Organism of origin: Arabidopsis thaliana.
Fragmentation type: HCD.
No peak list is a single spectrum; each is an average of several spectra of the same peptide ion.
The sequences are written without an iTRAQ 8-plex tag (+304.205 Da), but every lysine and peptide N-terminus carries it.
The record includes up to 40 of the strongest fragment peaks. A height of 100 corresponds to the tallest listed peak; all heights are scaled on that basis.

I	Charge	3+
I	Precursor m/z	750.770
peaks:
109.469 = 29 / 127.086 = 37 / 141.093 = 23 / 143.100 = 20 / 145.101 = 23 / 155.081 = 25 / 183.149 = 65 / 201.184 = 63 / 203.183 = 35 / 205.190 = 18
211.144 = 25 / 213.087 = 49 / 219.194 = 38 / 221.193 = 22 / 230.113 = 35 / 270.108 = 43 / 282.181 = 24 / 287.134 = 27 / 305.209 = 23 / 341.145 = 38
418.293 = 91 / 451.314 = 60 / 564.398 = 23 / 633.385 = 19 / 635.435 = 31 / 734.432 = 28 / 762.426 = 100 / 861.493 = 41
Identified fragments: 451.314 is y1, 564.398 is y2, 635.435 is y3, 418.293 is b1, 633.385 is b4, 762.426 is b5, 861.493 is b6, 734.432 is a5, 270.108 is GPD internal, 282.181 is PIA internal, 341.145 is PDQ internal, 305.209 is tag ion
Proposed peptides:
1) LASGEVFGPDQPIALK (0.90)
Calculated mass: 2249.2881 Da | From protein: Malate dehydrogenase [NADP], chloroplastic (At5g58330, Q8H1E2) | Protein's organism: Arabidopsis thaliana